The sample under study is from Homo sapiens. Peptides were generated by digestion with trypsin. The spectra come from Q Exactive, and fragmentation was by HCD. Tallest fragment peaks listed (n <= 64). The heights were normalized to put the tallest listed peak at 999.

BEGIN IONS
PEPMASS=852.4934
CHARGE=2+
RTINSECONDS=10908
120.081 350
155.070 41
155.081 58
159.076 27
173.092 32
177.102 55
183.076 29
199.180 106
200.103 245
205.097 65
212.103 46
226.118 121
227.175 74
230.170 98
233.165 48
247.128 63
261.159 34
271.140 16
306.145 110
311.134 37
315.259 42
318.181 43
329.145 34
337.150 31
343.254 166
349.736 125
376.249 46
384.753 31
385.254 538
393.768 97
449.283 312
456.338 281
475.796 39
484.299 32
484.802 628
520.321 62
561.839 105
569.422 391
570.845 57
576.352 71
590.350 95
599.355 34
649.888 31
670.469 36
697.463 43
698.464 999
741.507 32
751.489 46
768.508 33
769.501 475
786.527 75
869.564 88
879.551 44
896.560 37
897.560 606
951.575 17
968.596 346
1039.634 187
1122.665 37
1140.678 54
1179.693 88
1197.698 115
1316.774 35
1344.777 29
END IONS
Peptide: (+229.16)-LLLEAQAATGFLLD
Posterior probability: 50%
Alternative assignments: (+229.16)-ILLEAQAATGFIID (prob. 50%)
These differ only by I and L, which have the same mass.
What each peak is under the best match: y2 247.13, b1 343.25, b2 456.34, b3 569.42, b4 698.46, b5 769.50, b6 897.56, b7 968.60, b8 1039.63, b9 1140.68, b10 1197.70, b11 1344.78, b5-H2O 751.49, b6-H2O 879.55, b7-NH3 951.58, b9-H2O 1122.67, b10-H2O 1179.69, a1 315.26, a4 670.47, a5 741.51, a6 869.56, a11 1316.77, int. AT-H2O 155.08, int. TG 159.08, int. AT 173.09, int. GF-CO 177.10, int. LL-CO 199.18, int. AQ 200.10, int. GF 205.10, int. LL 227.18, int. FL-CO 233.17, int. FL 261.16, int. AQA 271.14, int. TGF 306.15, int. EAQ-H2O 311.13, int. GFL 318.18, int. EAQ 329.15, Imm-F 120.08, cleaved tag 230.17